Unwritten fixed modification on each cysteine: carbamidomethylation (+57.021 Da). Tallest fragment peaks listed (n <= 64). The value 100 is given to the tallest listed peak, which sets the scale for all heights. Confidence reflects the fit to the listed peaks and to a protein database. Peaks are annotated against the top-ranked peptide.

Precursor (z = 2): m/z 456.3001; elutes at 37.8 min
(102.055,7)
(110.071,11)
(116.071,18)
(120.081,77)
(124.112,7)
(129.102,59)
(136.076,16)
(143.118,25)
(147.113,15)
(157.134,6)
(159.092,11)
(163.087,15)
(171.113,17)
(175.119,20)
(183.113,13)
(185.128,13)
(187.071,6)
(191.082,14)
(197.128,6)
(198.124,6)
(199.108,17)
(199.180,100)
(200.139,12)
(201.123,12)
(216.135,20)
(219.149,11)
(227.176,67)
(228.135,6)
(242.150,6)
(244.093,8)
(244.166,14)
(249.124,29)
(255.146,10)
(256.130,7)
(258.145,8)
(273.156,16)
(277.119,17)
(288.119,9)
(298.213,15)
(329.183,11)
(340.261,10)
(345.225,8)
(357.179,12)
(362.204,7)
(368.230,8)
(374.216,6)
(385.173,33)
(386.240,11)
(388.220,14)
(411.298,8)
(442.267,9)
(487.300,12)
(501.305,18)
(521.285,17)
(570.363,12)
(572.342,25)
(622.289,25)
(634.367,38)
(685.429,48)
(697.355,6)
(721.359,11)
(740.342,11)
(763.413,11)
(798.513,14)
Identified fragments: y1 +P 116.071 | y2 +K 244.166 | y4 +GS 388.220 | y5 +L 501.305 | y6 +A 572.342 | y7 +L 685.429 | y8 +L 798.513 | b2 +IL 227.176 | b3 +L 340.261 | b4 +A 411.298 | y5-H2O^2 242.150 | a2 199.180 | internal GSK-H2O 255.146 | internal LGS 258.145 | internal GSK 273.156 | internal LLA 298.213 | internal ALGS 329.183 | internal LGSK 386.240
Best match: ILLALGSKP
Certainty: near certain
Modified residues: none
Theoretical neutral mass: 910.5852 Da
Precursor mass error: +0.5 ppm
Share of listed intensity explained: 36%
Cleavages seen: 7 of 8
Precursor neutral mass: 910.586 Da
Residues the ladder does not order: G6-S7
Another precursor seems to contribute: FELFQAR (2+, m/z 455.74): y1 175.119 | b2 277.119 | y3 374.216 | y4 521.285 | y5 634.367 | y6 763.413

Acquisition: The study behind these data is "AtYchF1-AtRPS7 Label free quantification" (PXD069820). Source species: Arabidopsis thaliana. Sample details: material: whole seedlings; time: 11 days old. Proteolytic enzyme: trypsin. MS/MS on Orbitrap Fusion Lumos, fragmentation by HCD.